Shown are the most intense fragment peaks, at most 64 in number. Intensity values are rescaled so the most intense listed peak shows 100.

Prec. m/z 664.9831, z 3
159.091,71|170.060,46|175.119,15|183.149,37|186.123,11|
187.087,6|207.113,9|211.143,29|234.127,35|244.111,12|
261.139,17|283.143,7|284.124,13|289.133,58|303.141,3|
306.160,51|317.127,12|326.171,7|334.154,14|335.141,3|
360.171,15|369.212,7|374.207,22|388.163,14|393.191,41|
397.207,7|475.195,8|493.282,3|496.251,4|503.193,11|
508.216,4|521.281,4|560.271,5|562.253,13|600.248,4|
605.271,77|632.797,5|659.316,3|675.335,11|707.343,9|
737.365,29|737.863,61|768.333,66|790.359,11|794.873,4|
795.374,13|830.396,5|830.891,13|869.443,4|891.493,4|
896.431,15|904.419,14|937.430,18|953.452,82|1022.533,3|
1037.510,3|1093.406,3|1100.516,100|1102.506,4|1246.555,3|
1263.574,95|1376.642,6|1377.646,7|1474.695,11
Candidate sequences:
#1 WFADPIYFGKYPDSMR [0.99]
Mods: none
Chemical formula: C96H129N21O24S
Calculated monoisotopic mass: 1991.9240 Da
Precursor error: +1.7 ppm
Share of listed intensity explained: 68%
Bonds covered: 14 of 15
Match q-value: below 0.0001
Taxon: Sordaria macrospora
Neutral mass: 1991.927 Da
Residues whose order the peaks leave open: W1-F2
Marked peaks:
159.091,71 imm(W)|170.060,46 n/a|175.119,15 y1|183.149,37 internal PI-CO|186.123,11 internal GK|
187.087,6 n/a|207.113,9 n/a|211.143,29 internal PI|234.127,35 n/a|244.111,12 n/a|
261.139,17 n/a|283.143,7 n/a|284.124,13 internal ADP|289.133,58 y2-NH3|303.141,3 y5^2|
306.160,51 y2|317.127,12 n/a|326.171,7 internal DPI|334.154,14 b2|335.141,3 n/a|
360.171,15 n/a|369.212,7 n/a|374.207,22 internal PIY|388.163,14 n/a|393.191,41 y3|
397.207,7 internal ADPI|475.195,8 n/a|493.282,3 n/a|496.251,4 internal YFGK|503.193,11 n/a|
508.216,4 y4|521.281,4 n/a|560.271,5 n/a|562.253,13 n/a|600.248,4 n/a|
605.271,77 y5|632.797,5 n/a|659.316,3 precursor-NH3^3|675.335,11 n/a|707.343,9 n/a|
737.365,29 y12^2|737.863,61 n/a|768.333,66 y6|790.359,11 n/a|794.873,4 y13^2|
795.374,13 n/a|830.396,5 y14^2|830.891,13 n/a|869.443,4 n/a|891.493,4 n/a|
896.431,15 y7|904.419,14 n/a|937.430,18 n/a|953.452,82 y8|1022.533,3 n/a|
1037.510,3 n/a|1093.406,3 n/a|1100.516,100 y9|1102.506,4 n/a|1246.555,3 y10-NH3|
1263.574,95 y10|1376.642,6 y11|1377.646,7 y11 M+1|1474.695,11 n/a

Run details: This sample is of Sordaria macrospora origin. Sample details: strain: R19027 (wild type); genotype: wild type; genome: PRJNA391581; material: mycelium; time: 7 days; medium: BMM liquid medium; method: trypsin digestion, pH 8. Digested with trypsin.